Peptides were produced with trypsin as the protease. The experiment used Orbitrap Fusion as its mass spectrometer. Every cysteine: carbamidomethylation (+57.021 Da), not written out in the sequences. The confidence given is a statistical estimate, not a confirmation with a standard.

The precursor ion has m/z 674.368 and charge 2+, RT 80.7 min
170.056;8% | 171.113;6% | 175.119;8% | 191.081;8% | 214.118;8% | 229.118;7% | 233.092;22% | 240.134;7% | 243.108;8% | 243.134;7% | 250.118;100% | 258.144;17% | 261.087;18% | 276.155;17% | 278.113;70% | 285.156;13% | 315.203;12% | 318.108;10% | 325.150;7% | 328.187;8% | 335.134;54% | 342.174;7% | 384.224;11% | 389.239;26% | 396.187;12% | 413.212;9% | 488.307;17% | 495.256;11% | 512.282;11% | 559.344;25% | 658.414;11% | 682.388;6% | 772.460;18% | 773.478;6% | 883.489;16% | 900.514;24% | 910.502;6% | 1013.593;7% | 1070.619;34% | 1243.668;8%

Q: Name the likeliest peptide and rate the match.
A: NYGIQNVAVIEK (confident)

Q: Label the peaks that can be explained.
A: 250.118: a_2, 278.113: b_2, 335.134: b_3, 1070.619: y_10, 389.239: y_3, 559.344: y_5, 900.514: y_8, 261.087: b_2-NH3, 772.460: y_7, 276.155: y_2, 488.307: y_4, 258.144: y_2-H2O, 883.489: y_8-NH3, 285.156: internal NVA, 384.224: internal NVAV, 658.414: y_6, 318.108: b_3-NH3, 413.212: internal GIQN, 214.118: internal NV, 243.108: internal QN, 243.134: internal IE, 342.174: internal QNV, 1013.593: y_9, 171.113: internal GI